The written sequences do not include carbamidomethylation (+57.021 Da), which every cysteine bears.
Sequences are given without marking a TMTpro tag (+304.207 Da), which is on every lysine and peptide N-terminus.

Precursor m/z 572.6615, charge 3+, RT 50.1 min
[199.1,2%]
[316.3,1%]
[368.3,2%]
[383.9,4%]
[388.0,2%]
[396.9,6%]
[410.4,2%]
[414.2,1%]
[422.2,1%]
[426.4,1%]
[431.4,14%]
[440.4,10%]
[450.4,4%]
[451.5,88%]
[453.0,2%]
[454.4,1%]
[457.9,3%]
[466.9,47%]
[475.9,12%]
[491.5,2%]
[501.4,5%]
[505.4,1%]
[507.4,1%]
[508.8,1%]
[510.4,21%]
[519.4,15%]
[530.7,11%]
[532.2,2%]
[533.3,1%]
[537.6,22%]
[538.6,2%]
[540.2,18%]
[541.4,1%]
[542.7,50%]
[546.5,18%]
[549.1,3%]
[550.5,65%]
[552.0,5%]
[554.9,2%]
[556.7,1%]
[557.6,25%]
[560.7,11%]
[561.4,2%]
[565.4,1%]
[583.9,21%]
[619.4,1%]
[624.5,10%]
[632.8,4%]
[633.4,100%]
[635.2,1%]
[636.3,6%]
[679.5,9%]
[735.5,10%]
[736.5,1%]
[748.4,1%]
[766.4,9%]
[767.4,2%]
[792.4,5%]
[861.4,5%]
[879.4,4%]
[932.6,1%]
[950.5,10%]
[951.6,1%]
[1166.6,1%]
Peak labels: 633.4: b10++ | 451.5: y1 | 550.5: y2 | 466.9: b7-H2O++ | 510.4: b8-H2O++ | 583.9: b9++ | 519.4: b8++ | 431.4: b6-H2O++ | 475.9: b7++ | 950.5: b7 | 624.5: b10-H2O++ | 735.5: b4 | 440.4: b6++ | 766.4: y4 | 679.5: y3 | 636.3: b3 | 396.9: b5++ | 792.4: b5 | 861.4: b6-H2O | 879.4: b6 | 383.9: y4++ | 767.4: y4 13C | 736.5: b4 13C | 951.6: b7 13C
Best hit: TTEVGSASEVK - confident
Formula: C61[13C]14H128N14[15N]4O26
Theoretical neutral mass: 1714.9598 Da
Mass error: +1.7 ppm
Share of listed intensity explained: 69%
Bond coverage: 8 of 10
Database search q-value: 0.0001
Source protein: Band 4.1-like protein 2 (Epb41l2, O70318)
Position in protein: 2-12
Protein's organism: Mus musculus
Measured neutral mass: 1714.963 Da
Stretches of unproven order: T1-E3

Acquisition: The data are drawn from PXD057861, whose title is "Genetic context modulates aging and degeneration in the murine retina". The biological source of the sample is Mus musculus. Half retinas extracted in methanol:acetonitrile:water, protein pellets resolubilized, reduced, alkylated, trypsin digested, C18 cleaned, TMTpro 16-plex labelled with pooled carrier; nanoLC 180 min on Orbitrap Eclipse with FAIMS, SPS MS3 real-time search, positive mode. The sample: material: retina; mixed conditions: nine mouse strains at 4, 12 and 18 months, both sexes, plus pooled carrier channel. The digest was prepared with trypsin. The mass spectrometer used was Orbitrap Eclipse, with CID as the fragmentation method. Fragment masses are of low resolution, good to about 0.5 m/z.